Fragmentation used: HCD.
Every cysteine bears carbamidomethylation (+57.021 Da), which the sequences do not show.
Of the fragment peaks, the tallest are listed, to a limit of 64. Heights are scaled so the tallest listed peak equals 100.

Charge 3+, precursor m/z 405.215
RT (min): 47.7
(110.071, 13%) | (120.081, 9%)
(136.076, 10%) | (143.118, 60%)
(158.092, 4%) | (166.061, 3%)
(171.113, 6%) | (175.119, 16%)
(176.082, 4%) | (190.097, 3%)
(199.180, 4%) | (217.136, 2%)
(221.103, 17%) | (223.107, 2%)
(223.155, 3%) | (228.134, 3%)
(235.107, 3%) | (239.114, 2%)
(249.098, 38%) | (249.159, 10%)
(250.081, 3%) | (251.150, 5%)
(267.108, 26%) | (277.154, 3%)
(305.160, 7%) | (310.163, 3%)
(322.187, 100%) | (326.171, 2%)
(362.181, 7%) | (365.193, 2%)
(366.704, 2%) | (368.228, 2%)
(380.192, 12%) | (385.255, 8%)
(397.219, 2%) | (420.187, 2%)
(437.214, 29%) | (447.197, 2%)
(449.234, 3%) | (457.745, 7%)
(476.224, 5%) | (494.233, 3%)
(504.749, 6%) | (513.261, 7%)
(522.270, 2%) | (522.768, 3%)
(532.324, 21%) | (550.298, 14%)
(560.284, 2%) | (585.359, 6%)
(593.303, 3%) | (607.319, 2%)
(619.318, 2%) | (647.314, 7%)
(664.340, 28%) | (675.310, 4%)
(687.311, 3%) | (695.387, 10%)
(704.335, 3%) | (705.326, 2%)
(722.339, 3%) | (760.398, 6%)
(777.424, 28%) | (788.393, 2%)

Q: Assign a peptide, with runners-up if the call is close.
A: GLEHLNLDFR (0.99)

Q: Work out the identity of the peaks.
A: 110.071 is Imm-H | 120.081 is Imm-F | 143.118 is a2 | 158.092 is y1-17 | 171.113 is b2 | 175.119 is y1 | 223.155 is internal-HL-28 | 228.134 is internal-LN | 239.114 is internal-EH-28 | 249.098 is internal-EH-18 | 251.150 is internal-HL | 267.108 is internal-EH | 305.160 is y2-17 | 322.187 is y2 | 362.181 is internal-LEH-18 | 365.193 is internal-HLN | 380.192 is internal-LEH | 420.187 is y3-17 | 437.214 is b4 | 449.234 is y7-17^2 | 457.745 is y7^2 | 494.233 is internal-EHLN | 513.261 is y8-18^2 | 522.270 is y8^2 | 522.768 is y8^2 isotope | 550.298 is b5 | 607.319 is parent^2 | 647.314 is b6-17 | 664.340 is b6 | 760.398 is b7-17 | 777.424 is b7

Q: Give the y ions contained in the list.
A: y1, y2, y7 and y8.